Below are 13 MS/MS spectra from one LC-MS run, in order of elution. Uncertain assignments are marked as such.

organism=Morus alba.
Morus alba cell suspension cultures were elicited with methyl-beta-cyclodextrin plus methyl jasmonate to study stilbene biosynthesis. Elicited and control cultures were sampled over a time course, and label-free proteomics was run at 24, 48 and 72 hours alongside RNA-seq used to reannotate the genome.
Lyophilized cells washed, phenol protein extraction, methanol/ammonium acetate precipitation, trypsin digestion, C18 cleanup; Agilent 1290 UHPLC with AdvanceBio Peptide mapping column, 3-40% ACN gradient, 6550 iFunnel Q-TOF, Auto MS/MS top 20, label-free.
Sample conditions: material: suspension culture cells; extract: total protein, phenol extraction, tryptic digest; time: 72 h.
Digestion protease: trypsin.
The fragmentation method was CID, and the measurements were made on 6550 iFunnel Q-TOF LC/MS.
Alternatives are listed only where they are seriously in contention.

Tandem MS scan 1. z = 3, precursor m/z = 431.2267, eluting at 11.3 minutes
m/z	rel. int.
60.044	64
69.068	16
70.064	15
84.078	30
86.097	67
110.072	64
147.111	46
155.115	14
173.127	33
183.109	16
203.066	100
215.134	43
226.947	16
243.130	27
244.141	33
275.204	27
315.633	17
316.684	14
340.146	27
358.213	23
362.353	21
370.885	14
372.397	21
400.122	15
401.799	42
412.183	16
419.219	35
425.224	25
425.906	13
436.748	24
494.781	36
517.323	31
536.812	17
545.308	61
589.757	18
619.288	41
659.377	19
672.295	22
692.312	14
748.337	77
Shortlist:
1. SDTVKEDIEKK [0.85]
Theoretical neutral mass: 1290.6667 Da; From protein: Ran-binding protein 1-b-like protein (L484_007590, W9RUR3)
Ions assigned: 60.044 is a1 | 86.097 is immonium L/I | 147.111 is y1 | 203.066 is b2 | 275.204 is y2 | 316.684 is y5²⁺ | 425.224 is p-H2O³⁺ | 494.781 is y8²⁺ | 517.323 is y4 | 545.308 is y9²⁺

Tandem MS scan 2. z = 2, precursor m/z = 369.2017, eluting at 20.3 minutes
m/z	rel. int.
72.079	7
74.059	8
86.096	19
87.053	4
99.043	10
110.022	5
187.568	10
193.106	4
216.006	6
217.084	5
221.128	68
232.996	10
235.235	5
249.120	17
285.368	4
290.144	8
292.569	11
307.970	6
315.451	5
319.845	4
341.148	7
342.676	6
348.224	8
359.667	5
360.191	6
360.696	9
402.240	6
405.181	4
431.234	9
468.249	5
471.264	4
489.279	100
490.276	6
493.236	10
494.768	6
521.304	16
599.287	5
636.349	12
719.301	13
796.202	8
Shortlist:
1. TFGSGLR [0.60]
Ions assigned: 74.059 is a1 | 86.096 is immonium L/I | 221.128 is a2 | 249.120 is b2 | 360.191 is p-H2O²⁺ | 471.264 is y5-H2O | 489.279 is y5 | 636.349 is y6

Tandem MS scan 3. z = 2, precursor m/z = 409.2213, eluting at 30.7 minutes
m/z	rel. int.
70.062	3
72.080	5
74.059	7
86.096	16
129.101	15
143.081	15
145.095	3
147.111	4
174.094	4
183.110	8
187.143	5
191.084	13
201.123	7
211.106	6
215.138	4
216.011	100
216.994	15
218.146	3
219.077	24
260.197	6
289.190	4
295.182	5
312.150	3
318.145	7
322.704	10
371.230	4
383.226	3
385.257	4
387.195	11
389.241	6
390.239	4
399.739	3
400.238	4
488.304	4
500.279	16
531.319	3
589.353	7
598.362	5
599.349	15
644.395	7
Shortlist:
1. SMVLPDR [0.80]
Ions assigned: 72.080 is immonium V | 86.096 is immonium L/I | 191.084 is a2 | 219.077 is b2 | 318.145 is b3 | 387.195 is y3 | 500.279 is y4 | 599.349 is y5

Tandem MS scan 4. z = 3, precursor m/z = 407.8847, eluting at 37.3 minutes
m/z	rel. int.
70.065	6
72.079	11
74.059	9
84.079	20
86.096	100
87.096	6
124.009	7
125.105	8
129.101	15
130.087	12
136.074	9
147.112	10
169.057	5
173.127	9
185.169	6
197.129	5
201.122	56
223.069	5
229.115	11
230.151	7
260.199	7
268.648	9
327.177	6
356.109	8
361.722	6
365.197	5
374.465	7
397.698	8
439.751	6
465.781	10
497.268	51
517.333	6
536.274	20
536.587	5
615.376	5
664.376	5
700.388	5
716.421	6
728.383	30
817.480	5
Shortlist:
1. DLDLTKPTYR [0.85]
Theoretical neutral mass: 1220.6401 Da; From protein: Small ribosomal subunit protein bS18c (L484_009617, W9RTR0)
Ions assigned: 70.065 is immonium P | 74.059 is immonium T | 84.079 is immonium K-NH3 | 86.096 is immonium L/I | 136.074 is immonium Y | 201.122 is a2 | 229.115 is b2 | 268.648 is y4²⁺ | 439.751 is y7²⁺ | 497.268 is y8²⁺ | 536.274 is y4 | 664.376 is y5

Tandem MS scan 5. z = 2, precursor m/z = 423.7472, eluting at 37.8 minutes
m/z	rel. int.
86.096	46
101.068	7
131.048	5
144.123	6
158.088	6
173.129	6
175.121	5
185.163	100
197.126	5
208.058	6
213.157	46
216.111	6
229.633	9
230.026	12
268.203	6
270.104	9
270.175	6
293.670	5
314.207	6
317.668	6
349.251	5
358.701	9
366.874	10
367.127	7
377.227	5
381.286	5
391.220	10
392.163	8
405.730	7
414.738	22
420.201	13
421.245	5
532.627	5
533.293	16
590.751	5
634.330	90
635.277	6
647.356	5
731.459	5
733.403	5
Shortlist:
1. LVTLMNR [0.98]
Theoretical neutral mass: 845.4793 Da; From protein: glucuronokinase (L484_020582, W9S8V0)
Ions assigned: 86.096 is immonium L/I | 175.121 is y1 | 185.163 is a2 | 213.157 is b2 | 314.207 is b3 | 317.668 is y5²⁺ | 414.738 is p-H2O²⁺ | 420.201 is y3 | 533.293 is y4 | 634.330 is y5 | 733.403 is y6

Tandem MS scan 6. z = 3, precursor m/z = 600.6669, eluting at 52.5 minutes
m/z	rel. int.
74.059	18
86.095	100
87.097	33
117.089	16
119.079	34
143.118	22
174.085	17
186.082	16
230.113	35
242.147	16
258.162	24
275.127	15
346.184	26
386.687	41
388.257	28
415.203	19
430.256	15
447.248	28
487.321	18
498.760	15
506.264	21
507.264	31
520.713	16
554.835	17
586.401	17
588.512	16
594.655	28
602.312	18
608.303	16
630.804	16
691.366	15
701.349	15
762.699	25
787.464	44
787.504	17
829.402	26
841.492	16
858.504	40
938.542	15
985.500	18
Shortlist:
1. TQTIEQAGLANSVVIQK [0.99]
Theoretical neutral mass: 1798.9789 Da; From protein: UBA and UBX domain-containing protein (L484_014152, W9RY20)
Ions assigned: 74.059 is y1²⁺ | 86.095 is immonium L/I | 230.113 is b2 | 242.147 is int. IQ | 388.257 is y3 | 487.321 is y4 | 586.401 is y5 | 594.655 is p-H2O³⁺ | 701.349 is b6 | 787.464 is y7 | 829.402 is b8 | 841.492 is y8-NH3 | 858.504 is y8

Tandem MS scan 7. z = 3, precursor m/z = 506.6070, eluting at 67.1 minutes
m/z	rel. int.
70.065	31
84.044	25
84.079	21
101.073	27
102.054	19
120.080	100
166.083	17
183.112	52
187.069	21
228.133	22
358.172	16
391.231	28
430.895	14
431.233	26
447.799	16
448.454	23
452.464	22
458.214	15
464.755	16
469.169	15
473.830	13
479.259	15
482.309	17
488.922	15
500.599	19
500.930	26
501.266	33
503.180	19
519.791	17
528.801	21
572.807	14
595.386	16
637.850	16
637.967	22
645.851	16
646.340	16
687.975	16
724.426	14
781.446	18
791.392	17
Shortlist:
1. QVFSQFGELVHVK [0.99]
Theoretical neutral mass: 1516.8038 Da; From protein: Polyadenylate-binding protein RBP45 (L484_017833, W9QQ20)
Ions assigned: 84.044 is immonium E-H2O | 102.054 is immonium E | 120.080 is immonium F | 228.133 is b2 | 358.172 is b3-NH3 | 391.231 is y7²⁺ | 430.895 is y11³⁺ | 479.259 is int. ELVH | 482.309 is y4 | 500.599 is p-H2O³⁺ | 500.930 is p-NH3³⁺ | 501.266 is p-NH3³⁺+i | 519.791 is y9-H2O²⁺ | 528.801 is y9²⁺ | 595.386 is y5 | 645.851 is y11²⁺ | 724.426 is y6 | 781.446 is y7

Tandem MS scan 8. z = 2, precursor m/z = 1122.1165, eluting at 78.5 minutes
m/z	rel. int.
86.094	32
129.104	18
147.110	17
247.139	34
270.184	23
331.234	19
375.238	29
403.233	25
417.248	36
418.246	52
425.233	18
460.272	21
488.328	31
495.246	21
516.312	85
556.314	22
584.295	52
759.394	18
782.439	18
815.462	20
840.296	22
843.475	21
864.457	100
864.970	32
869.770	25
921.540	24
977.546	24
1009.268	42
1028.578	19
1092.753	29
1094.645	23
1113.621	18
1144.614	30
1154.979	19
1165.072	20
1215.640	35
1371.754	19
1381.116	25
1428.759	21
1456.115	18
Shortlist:
1. VFVGLPTTGGVAPAATTAATELAK [0.90]
Theoretical neutral mass: 2242.2209 Da; From protein: Phosphate carrier protein (L484_008699, W9R8T3)
Ions assigned: 86.094 is immonium L/I | 147.110 is y1 | 247.139 is b2 | 331.234 is y3 | 375.238 is a4 | 403.233 is b4 | 417.248 is int. FVGL | 460.272 is y4 | 516.312 is b5 | 815.462 is b8 | 864.457 is y19²⁺ | 1028.578 is b11 | 1113.621 is p-NH3²⁺ | 1144.614 is y12 | 1215.640 is y13 | 1371.754 is y15 | 1428.759 is y16

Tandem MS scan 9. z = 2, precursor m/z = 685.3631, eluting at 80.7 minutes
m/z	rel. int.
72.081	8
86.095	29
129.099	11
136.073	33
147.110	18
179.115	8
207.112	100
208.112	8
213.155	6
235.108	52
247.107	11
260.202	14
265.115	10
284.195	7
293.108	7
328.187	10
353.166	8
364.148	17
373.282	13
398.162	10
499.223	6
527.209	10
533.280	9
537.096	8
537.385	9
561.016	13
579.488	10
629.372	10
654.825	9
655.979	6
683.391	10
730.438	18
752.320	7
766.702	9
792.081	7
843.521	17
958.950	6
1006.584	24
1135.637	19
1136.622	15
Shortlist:
1. AYEYIEDILLK [0.99]
Theoretical neutral mass: 1368.7177 Da; From protein: 6-phosphogluconate dehydrogenase, decarboxylating (L484_026532, W9QZ41)
Ions assigned: 86.095 is immonium L/I | 136.073 is immonium Y | 147.110 is y1 | 207.112 is a2 | 235.108 is b2 | 260.202 is y2 | 364.148 is b3 | 373.282 is y3 | 499.223 is a4 | 527.209 is b4 | 730.438 is y6 | 843.521 is y7 | 1006.584 is y8 | 1135.637 is y9

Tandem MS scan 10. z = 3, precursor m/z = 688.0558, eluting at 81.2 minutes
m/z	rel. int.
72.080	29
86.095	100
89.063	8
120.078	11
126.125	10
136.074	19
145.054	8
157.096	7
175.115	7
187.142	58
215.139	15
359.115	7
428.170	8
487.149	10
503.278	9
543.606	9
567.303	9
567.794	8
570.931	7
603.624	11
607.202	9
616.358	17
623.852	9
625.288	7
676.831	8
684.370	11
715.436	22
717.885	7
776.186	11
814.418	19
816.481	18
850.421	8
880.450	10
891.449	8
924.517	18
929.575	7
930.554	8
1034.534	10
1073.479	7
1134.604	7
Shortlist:
1. TIGLATHADPGVLTVLIQDK [0.90]
Theoretical neutral mass: 2061.1470 Da; From protein: 1-aminocyclopropane-1-carboxylate oxidase-1-like protein (L484_004435, W9S808)
Ions assigned: 72.080 is immonium V | 86.095 is immonium L/I | 157.096 is int. GV | 187.142 is a2 | 215.139 is b2 | 503.278 is y4 | 567.303 is b12²⁺ | 616.358 is y5 | 623.852 is b13²⁺ | 715.436 is y6 | 816.481 is y7 | 880.450 is b9 | 924.517 is y18²⁺ | 929.575 is y8 | 1034.534 is b11

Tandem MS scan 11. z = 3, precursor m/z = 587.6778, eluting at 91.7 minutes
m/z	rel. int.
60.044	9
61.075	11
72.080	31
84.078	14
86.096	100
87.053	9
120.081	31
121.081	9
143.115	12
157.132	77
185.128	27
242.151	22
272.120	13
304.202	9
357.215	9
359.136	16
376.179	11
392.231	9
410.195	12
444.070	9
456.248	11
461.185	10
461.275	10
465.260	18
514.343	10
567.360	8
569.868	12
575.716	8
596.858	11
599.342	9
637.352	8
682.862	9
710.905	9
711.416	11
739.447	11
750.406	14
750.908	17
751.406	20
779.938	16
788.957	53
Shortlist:
1. ALGVDILTGVGTILGPHK [0.90]
Theoretical neutral mass: 1760.0196 Da; From protein: dihydrolipoyl dehydrogenase (L484_007729, W9QVW5)
Ions assigned: 72.080 is immonium V | 86.096 is immonium L/I | 157.132 is a2 | 185.128 is b2 | 242.151 is b3 | 456.248 is b5 | 461.275 is y9²⁺ | 596.858 is y12²⁺ | 710.905 is y14²⁺ | 779.938 is y16-H2O²⁺ | 788.957 is y16²⁺

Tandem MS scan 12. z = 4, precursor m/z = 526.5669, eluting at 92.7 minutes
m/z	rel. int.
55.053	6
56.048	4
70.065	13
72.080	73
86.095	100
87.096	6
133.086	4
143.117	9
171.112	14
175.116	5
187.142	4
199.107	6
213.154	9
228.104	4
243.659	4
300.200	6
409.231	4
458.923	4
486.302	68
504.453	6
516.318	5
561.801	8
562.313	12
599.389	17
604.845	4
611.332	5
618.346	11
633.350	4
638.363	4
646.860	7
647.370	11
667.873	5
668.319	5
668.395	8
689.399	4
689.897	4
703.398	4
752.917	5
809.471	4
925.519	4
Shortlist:
1. VAPTPLLKDELDIVIPTIR [0.90]
Theoretical neutral mass: 2102.2351 Da; From protein: UDP-arabinopyranose mutase (L484_007366, W9QXM6)
Ions assigned: 70.065 is immonium P | 72.080 is immonium V | 86.095 is immonium L/I | 143.117 is a2 | 171.112 is b2 | 175.116 is y1 | 199.107 is int. PT | 243.659 is y4²⁺ | 300.200 is y5²⁺ | 486.302 is y4 | 599.389 is y5 | 633.350 is y11-H2O²⁺ | 646.860 is b12²⁺ | 703.398 is b13²⁺ | 809.471 is b15²⁺

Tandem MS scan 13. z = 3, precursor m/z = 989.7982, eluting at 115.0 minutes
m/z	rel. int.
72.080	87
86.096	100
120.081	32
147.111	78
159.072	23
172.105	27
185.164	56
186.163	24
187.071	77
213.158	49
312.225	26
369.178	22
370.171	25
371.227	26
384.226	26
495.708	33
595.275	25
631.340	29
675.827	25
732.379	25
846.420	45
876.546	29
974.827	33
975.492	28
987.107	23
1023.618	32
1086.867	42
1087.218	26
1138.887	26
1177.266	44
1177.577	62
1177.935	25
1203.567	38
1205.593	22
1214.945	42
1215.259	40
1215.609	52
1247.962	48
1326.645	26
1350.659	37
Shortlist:
1. DAEPTEFEESVAQAIFDLENTNQELK [0.90]
Theoretical neutral mass: 2966.3669 Da; From protein: 40S ribosomal protein S7 (L484_019950, W9R7J6)
Ions assigned: 72.080 is immonium V | 86.096 is immonium L/I | 120.081 is immonium F | 147.111 is y1 | 187.071 is b2 | 371.227 is y3-H2O | 384.226 is int. AQAI | 631.340 is y5 | 675.827 is y11²⁺ | 732.379 is y6 | 846.420 is y7 | 975.492 is y8 | 1203.567 is y10 | 1326.645 is y23²⁺ | 1350.659 is y11